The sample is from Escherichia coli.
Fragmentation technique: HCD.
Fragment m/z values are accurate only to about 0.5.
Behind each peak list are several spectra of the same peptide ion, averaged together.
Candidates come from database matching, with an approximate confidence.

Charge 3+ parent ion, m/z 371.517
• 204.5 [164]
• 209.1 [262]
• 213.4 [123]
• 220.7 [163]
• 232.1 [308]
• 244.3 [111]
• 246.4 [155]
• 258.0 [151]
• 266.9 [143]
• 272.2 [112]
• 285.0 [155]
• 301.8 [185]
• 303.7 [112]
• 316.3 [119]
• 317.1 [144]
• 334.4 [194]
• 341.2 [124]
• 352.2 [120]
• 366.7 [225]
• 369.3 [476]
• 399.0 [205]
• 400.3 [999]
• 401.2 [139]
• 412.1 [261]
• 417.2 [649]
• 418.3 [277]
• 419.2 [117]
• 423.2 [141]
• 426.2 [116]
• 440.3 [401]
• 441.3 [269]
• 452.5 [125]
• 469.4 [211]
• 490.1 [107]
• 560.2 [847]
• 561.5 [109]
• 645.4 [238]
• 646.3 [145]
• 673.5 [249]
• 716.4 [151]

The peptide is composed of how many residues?
9 residues in total.

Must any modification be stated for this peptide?
Yes, the peptide carries carbamidomethylation on C4.

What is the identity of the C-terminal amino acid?
It is arginine (R).

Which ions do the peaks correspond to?
y2 = 232.1 | y3 = 369.3 | y4 = 440.3 | y4^2+ = 220.7 | b3 = 400.3 | b4 = 560.2 | y3-NH3 = 352.2 | b3 isotope = 401.2

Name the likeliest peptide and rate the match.
RQDC[Carbamidomethyl]IAHGR [secure]

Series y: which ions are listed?
y2, y3 and y4.